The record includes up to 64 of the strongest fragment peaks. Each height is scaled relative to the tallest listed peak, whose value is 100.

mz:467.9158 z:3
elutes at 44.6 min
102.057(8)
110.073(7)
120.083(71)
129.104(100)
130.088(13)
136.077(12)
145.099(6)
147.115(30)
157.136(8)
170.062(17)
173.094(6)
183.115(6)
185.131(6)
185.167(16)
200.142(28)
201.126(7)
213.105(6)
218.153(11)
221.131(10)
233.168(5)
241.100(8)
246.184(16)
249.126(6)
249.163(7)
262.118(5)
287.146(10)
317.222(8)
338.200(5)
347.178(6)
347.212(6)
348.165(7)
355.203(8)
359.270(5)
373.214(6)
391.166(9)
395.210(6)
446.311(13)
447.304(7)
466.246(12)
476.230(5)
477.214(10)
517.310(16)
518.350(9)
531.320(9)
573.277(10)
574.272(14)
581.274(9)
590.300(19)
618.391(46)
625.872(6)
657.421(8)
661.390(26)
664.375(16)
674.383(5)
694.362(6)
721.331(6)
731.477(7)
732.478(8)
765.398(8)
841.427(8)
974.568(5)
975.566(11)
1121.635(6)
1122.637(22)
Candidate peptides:
1) QVHEPFFAEVAK, strong
Modified residues: none | Theoretical neutral mass: 1400.7089 Da | Mass error: +11.9 ppm | Explained intensity: 31% | Protein: ASCH domain-containing protein (C122C_0574, A0A9Q3SYQ9)
Ions assigned: imm(H) (110.07) | imm(F) (120.08) | y1-NH3 (130.09) | y1 (147.12) | a2 (200.14) | y2-NH3 (201.13) | y2 (218.15) | b5-H2O++ (287.15) | y3 (317.22) | b3-H2O (347.18) | b3-NH3 (348.17) | b4-H2O (476.23) | b4-NH3 (477.21) | b5-H2O (573.28) | b5-NH3 (574.27) | y6 (664.38) | b6-NH3 (721.33)

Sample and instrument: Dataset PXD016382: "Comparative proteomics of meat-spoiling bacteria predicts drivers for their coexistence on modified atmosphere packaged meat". Experimental condition: material: bacterial cells; medium: meat simulation medium; time: exponential growth phase. Protein cleavage by trypsin. Spectra were acquired by HCD fragmentation; the instrument was Q Exactive HF-X.